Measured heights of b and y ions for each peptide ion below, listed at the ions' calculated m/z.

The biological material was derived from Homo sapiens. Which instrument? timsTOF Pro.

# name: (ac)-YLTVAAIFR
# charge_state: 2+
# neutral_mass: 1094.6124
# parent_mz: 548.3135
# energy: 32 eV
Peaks
picco 322.19: 63 (y2)
picco 420.21: 48 (b3)
picco 435.27: 42 (y3)
picco 506.31: 68 (y4)
picco 577.35: 78 (y5)
picco 590.32: 38 (b5)
picco 676.41: 64 (y6)
picco 777.46: 100 (y7)
picco 890.55: 40 (y8)
END

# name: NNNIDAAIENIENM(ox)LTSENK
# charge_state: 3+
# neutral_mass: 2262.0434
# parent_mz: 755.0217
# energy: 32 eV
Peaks
picco 229.09: 71 (b2)
picco 261.16: 32 (y2)
picco 343.14: 32 (b3)
picco 390.20: 48 (y3)
picco 456.22: 39 (b4)
picco 477.23: 44 (y4)
picco 571.25: 39 (b5)
picco 578.28: 43 (y5)
picco 642.28: 44 (b6)
picco 654.81: 100 (y11 2+)
picco 691.36: 19 (y6)
picco 713.32: 30 (b7)
picco 719.33: 72 (y12 2+)
picco 811.39: 52 (y14 2+)
picco 826.41: 18 (b8)
picco 952.44: 37 (y8)
picco 955.45: 21 (b9)
picco 1069.49: 8 (b10)
picco 1081.48: 41 (y9)
picco 1182.57: 43 (b11)
picco 1194.57: 20 (y10)
picco 1308.61: 37 (y11)
END

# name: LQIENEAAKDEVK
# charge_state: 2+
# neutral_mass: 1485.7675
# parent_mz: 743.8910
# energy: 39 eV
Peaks
picco 242.15: 100 (b2)
picco 246.18: 60 (y2)
picco 355.23: 27 (b3)
picco 375.22: 53 (y3)
picco 484.28: 31 (b4)
picco 490.25: 8 (y4)
picco 598.32: 50 (b5)
picco 618.35: 59 (y5)
picco 689.38: 31 (y6)
picco 727.36: 87 (b6)
picco 760.42: 78 (y7)
picco 798.40: 16 (b7)
picco 869.44: 17 (b8)
picco 889.46: 17 (y8)
picco 1003.51: 53 (y9)
picco 1112.56: 29 (b10)
picco 1132.55: 43 (y10)
picco 1241.60: 62 (b11)
picco 1245.63: 57 (y11)
END

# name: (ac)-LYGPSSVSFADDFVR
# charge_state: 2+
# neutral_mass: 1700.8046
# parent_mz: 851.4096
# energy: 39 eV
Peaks
picco 274.19: 69 (y2)
picco 319.17: 100 (b2)
picco 376.19: 59 (b3)
picco 421.26: 33 (y3)
picco 473.24: 7 (b4)
picco 536.28: 44 (y4)
picco 560.27: 46 (b5)
picco 647.30: 31 (b6)
picco 651.31: 61 (y5)
picco 722.35: 66 (y6)
picco 746.37: 27 (b7)
picco 833.40: 20 (b8)
picco 869.42: 84 (y7)
picco 956.45: 95 (y8)
picco 1055.52: 31 (y9)
picco 1142.55: 73 (y10)
picco 1229.58: 40 (y11)
picco 1326.63: 7 (y12)
picco 1383.65: 35 (y13)
END

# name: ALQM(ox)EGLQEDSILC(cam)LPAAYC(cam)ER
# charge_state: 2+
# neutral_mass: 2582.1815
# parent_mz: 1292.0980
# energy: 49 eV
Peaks
picco 464.19: 100 (y3)
picco 589.27: 42 (b5)
picco 627.26: 34 (y4)
picco 646.29: 21 (b6)
picco 698.29: 41 (y5)
picco 866.38: 49 (y7)
picco 1016.47: 20 (b9)
picco 1131.50: 17 (b10)
picco 1139.50: 31 (y9)
picco 1331.61: 35 (b12)
END